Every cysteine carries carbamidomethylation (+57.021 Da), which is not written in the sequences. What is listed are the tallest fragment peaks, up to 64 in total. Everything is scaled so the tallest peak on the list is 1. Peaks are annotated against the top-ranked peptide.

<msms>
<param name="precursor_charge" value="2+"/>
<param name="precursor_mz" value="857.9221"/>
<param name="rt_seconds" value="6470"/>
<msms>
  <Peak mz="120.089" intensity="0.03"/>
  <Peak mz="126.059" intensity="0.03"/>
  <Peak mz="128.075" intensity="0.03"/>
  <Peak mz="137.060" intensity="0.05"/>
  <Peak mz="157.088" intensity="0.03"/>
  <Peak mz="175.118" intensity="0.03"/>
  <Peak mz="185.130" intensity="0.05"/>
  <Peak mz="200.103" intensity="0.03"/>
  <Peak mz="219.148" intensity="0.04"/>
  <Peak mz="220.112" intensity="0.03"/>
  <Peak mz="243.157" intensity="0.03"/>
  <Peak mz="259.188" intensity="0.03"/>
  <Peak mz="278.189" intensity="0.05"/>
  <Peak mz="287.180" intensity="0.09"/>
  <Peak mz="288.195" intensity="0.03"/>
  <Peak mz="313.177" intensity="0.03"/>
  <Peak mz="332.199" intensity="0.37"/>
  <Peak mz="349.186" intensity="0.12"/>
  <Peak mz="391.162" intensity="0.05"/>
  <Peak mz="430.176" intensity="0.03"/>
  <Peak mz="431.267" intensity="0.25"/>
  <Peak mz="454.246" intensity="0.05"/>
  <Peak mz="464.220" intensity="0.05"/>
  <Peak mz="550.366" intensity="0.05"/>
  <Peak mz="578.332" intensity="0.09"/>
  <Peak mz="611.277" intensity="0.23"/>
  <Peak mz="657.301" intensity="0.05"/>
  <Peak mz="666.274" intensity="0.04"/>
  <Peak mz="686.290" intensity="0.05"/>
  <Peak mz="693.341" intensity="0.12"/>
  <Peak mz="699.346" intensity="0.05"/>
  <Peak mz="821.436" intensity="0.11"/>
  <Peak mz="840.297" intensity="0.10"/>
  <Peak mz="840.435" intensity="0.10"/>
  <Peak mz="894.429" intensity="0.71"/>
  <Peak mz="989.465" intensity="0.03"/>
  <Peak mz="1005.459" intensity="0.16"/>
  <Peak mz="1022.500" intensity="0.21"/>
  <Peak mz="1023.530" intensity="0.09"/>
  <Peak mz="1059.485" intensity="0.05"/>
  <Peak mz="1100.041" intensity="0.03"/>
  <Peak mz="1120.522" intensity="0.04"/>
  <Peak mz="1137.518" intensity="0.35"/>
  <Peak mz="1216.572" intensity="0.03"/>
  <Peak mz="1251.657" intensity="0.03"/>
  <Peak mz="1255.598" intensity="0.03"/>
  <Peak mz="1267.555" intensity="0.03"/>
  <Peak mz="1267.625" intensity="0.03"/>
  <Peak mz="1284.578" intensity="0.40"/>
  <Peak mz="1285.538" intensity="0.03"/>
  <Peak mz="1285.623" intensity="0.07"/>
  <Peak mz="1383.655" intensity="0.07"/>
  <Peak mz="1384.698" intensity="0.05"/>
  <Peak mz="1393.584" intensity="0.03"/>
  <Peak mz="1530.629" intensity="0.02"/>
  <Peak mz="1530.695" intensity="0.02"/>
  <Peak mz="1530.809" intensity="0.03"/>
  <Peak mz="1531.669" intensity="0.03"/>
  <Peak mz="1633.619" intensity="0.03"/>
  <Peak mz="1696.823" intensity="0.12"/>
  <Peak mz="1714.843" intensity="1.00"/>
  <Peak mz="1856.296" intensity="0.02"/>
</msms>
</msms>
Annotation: 175.118 y1, 185.130 b2, 332.199 b3, 349.186 y3, 391.162 internal FDQ, 431.267 b4, 578.332 b5, 611.277 y5, 894.429 y8, 1005.459 y9-NH3, 1022.500 y9, 1137.518 y10, 1251.657 b11, 1267.555 y11-NH3, 1284.578 y11, 1383.655 y12, 1530.695 y13, 1714.843 precursor
Match: AIFVFDQPSVFDSSR, near certain, 99%
Modifications: none | Monoisotopic mass: 1713.8362 Da | Intensity explained: 66% | Backbone bonds with an ion: 10 of 14 | Neutral mass: 1713.830 Da | Residues the ladder does not order: A1-I2, P8-V10

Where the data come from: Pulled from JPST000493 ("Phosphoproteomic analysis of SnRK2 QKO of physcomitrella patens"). Experimental condition: organism: Physcomitrella patens. The protein sample was treated with trypsin for digestion. Tandem mass spectra were obtained on TripleTOF 5600.